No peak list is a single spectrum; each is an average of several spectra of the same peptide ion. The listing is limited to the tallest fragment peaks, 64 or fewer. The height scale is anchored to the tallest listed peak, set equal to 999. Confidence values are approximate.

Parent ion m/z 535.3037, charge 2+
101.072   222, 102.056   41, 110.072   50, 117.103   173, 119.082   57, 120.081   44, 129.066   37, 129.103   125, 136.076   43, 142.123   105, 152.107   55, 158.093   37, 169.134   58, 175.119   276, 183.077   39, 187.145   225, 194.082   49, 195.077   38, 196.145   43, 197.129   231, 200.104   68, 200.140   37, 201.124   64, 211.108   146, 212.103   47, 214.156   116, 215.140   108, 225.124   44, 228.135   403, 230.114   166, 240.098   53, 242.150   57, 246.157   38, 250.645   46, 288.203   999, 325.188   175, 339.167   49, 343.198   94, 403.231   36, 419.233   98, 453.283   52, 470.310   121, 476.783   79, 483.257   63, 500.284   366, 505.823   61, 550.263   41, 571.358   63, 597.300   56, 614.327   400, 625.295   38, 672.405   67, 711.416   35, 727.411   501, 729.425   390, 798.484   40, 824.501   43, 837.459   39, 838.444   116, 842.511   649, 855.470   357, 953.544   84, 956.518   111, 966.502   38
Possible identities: {"LTQLNPDIR": 0.99}
Formula: C46H80N14O15 | Calculated monoisotopic mass: 1068.5928 Da | Bond coverage: 8 of 8
Annotation:
imm Q: 101.072
y1-NH3: 158.093
y1: 175.119
a2: 187.145
b2-H2O: 197.129
internal LN-CO: 200.140
internal NP: 212.103
internal QL-CO: 214.156
b2: 215.140
internal LN: 228.135
internal TQ: 230.114
internal QL: 242.150
y4++: 250.645
y2: 288.203
b3-H2O: 325.188
b3: 343.198
y3: 403.231
y7-H2O++: 419.233
y4-NH3: 483.257
y4: 500.284
y5-NH3: 597.300
y5: 614.327
y6: 727.411
y7-H2O: 837.459
y7-NH3: 838.444
y7: 855.470
y8: 956.518

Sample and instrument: organism=Escherichia coli. The data were collected using HCD fragmentation.